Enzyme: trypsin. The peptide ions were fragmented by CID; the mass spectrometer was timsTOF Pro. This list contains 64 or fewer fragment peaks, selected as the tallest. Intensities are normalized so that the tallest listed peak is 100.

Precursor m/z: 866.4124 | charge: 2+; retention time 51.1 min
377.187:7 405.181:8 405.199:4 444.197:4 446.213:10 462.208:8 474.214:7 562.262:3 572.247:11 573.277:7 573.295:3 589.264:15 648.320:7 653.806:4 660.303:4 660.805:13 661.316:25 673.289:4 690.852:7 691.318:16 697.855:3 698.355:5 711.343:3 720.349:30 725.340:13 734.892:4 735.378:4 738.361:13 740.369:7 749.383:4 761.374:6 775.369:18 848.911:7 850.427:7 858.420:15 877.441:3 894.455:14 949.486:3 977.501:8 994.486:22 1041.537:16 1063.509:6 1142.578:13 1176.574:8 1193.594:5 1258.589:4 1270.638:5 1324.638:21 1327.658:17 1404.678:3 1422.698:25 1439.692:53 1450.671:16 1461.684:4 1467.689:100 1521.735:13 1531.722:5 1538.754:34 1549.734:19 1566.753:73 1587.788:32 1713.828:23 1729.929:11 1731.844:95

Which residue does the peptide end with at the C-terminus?
Phenylalanine [F].

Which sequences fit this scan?
SGPYGQTFRPDNFVF
ID confidence: secure

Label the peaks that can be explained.
377.187: a4+ | 405.181: b4+ | 444.197: b5-H2O+ | 462.208: b5+ | 572.247: b6-H2O+ | 573.277: internal PDNFV | 660.805: b12++ | 691.318: b7+ | 720.349: y6-H2O+ | 725.340: b13-H2O++ | 738.361: y6+ | 775.369: b14-NH3++ | 877.441: y7-NH3+ | 894.455: y7+ | 994.486: b9+ | 1041.537: y8+ | 1142.578: y9+ | 1270.638: y10+ | 1327.658: y11+ | 1439.692: a13+ | 1450.671: b13-NH3+ | 1467.689: b13+ | 1538.754: a14+ | 1549.734: b14-NH3+ | 1566.753: b14+ | 1587.788: y13+ | 1731.844: precursor+

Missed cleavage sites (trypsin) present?
There are none.

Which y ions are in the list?
y6, y7, y8, y9, y10, y11 and y13.

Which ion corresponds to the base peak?
The peak at m/z 1467.689 is b13+: the first 13 residues (SGPYGQTFRPDNF), charge 1+.

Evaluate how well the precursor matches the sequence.
The m/z should be 866.4099 in theory, so the error is +2.9 ppm.